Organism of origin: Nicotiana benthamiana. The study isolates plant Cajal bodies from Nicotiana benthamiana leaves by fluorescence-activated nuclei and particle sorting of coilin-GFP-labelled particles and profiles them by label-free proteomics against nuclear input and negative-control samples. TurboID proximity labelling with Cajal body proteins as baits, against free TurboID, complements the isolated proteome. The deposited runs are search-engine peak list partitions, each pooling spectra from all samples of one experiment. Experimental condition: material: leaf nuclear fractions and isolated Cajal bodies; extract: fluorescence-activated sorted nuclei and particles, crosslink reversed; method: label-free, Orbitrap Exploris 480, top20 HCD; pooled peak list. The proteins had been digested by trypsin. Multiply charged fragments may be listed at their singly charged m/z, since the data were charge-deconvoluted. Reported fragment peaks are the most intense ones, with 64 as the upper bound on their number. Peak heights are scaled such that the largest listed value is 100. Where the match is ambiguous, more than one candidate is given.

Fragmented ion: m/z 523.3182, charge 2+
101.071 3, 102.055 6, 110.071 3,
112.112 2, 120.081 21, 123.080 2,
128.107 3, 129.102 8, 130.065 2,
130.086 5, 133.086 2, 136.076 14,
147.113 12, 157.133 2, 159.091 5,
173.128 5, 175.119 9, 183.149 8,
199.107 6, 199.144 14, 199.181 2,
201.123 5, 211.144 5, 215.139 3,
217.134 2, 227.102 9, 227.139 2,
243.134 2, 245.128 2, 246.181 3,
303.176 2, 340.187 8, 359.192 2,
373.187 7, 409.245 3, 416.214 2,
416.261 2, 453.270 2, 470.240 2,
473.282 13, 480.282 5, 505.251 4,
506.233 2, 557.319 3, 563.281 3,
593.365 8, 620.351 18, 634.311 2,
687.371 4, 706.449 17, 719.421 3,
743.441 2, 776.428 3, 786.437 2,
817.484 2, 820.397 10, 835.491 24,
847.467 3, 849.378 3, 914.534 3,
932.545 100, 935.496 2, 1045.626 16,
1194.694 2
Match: LPELLAYVK [confident, 99%]
Measured neutral mass: 1044.622 Da
Stretches of unproven order: none
Peak identities:
m/z 102.055: immonium E
m/z 129.102: y1-H2O
m/z 130.086: y1-NH3
m/z 136.076: immonium Y
m/z 147.113: y1
m/z 183.149: a2
m/z 199.107: int. PE-CO
m/z 211.144: b2
m/z 215.139: int. EL-CO
m/z 227.102: int. PE
m/z 243.134: int. EL
m/z 246.181: y2
m/z 340.187: b3
m/z 409.245: y3
m/z 453.270: b4
m/z 480.282: y4
m/z 593.365: y5
m/z 687.371: int. PELLAY
m/z 706.449: y6
m/z 817.484: y7-H2O
m/z 835.491: y7
m/z 914.534: y8-H2O
m/z 932.545: y8
m/z 1045.626: prec